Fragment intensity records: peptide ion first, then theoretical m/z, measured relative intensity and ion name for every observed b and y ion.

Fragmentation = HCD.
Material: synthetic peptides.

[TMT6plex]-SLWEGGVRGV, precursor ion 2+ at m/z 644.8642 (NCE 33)
```
118.086[3] y1
175.108[16] y2
317.202[43] b1
331.209[7] y3
430.225[7] y8++
430.286[44] b2
487.299[4] y5
544.320[100] y6
557.814[96] b8++
586.325[11] b9++
616.366[30] b3
673.363[19] y7
745.408[54] b4
802.430[10] b5
859.442[53] y8
958.520[17] b7
972.526[17] y9
```

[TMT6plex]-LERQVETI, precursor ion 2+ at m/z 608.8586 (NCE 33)
```
132.102[14] y1
233.150[43] y2
378.732[14] b4++
428.266[14] b5++
472.297[14] b2
492.787[100] b6++
543.311[57] b7++
```

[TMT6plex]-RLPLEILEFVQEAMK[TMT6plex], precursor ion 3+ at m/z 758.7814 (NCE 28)
```
376.276[45] y1
418.231[11] y5++
419.771[8] b5++
467.765[5] y6++
476.313[14] b6++
507.316[45] y2
532.855[25] b7++
578.353[64] y3
597.376[76] b8++
670.911[100] b9++
707.396[67] y4
720.445[100] b10++
784.474[79] b11++
835.455[67] y5
848.995[91] b12++
884.514[51] b13++
934.523[21] y6
950.034[13] b14++
951.619[5] b6
1064.703[4] b7
1081.591[11] y7
1193.745[8] b8
1340.814[5] b9
1439.882[5] b10
```

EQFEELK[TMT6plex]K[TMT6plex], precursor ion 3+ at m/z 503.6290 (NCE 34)
```
258.108[11] b2
367.270[41] y2++
376.276[24] y1
405.177[1] b3
423.812[50] y3++
488.334[80] y4++
552.855[71] y5++
626.389[100] y6++
```

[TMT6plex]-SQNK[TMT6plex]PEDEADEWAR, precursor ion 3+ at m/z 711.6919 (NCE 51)
```
175.119[100] y1
246.156[15] y2
317.202[36] b1
432.235[28] y3
445.261[25] b2
458.784[10] b4++
496.209[2] y8++
559.304[27] b3
561.278[39] y4
571.832[2] b6++
629.346[12] b7++
676.305[4] y5
693.867[2] b8++
729.385[1] b9++
747.342[7] y6
786.899[2] b10++
876.385[11] y7
991.412[3] y8
1217.507[3] y10
```

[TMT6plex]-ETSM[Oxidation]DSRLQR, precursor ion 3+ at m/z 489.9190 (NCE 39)
```
175.119[7] y1
286.685[1] y4++
303.178[2] y2
330.201[100] y5++
359.213[3] b1
387.714[1] y6++
416.262[4] y3
460.260[3] b2
547.292[3] b3
809.355[2] b5
```

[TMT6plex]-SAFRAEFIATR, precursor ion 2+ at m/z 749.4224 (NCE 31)
```
175.119[100] y1
276.167[8] y2
317.202[6] b1
388.239[6] b2
519.782[5] b7++
535.308[7] b3
576.324[8] b8++
607.356[37] y5
611.843[12] b9++
662.367[18] b10++
691.409[11] b4
807.436[25] y7
891.489[21] b6
1038.557[7] b7
1151.641[7] b8
1222.678[11] b9
1323.726[67] b10
```

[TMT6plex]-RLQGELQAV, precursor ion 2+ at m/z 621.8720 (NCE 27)
```
118.086[4] y1
189.123[11] y2
317.182[5] y3
386.271[3] b1
407.243[15] b5++
430.266[2] y4
463.785[9] b6++
499.355[1] b2
527.814[98] b7++
563.333[100] b8++
627.414[4] b3
684.435[1] b4
813.478[5] b5
926.562[7] b6
1054.621[6] b7
1125.658[1] b8
```